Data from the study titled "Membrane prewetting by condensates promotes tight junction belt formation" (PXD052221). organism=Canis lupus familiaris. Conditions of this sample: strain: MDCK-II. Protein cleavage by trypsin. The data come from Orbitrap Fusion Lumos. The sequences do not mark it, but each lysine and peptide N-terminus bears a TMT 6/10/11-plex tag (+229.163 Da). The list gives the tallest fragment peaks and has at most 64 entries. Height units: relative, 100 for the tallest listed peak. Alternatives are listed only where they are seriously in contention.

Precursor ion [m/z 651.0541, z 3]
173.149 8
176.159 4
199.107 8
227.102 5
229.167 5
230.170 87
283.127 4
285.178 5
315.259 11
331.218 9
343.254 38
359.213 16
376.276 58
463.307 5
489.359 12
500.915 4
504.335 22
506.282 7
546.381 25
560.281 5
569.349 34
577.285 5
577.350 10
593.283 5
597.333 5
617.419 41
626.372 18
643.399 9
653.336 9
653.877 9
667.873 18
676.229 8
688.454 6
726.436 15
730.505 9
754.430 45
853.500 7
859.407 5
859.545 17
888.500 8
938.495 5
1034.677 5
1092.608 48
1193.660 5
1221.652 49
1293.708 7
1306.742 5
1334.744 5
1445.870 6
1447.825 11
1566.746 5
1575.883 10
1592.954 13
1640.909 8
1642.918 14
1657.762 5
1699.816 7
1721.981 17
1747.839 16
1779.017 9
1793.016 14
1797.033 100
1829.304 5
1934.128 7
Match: EFNKDEILQK, probability 99%
Share of listed intensity explained: 44%
Taxon: Canis lupus
Interpreted peaks:
m/z 230.170: whole tag
m/z 331.218: a1
m/z 359.213: b1
m/z 376.276: y1
m/z 504.335: y2
m/z 506.282: b2
m/z 617.419: y3
m/z 667.873: b7^2+
m/z 730.505: y4
m/z 859.545: y5
m/z 1092.608: b5
m/z 1193.660: a6
m/z 1221.652: b6
m/z 1306.742: a7
m/z 1334.744: b7
m/z 1445.870: y8
m/z 1447.825: b8
m/z 1575.883: b9
m/z 1592.954: y9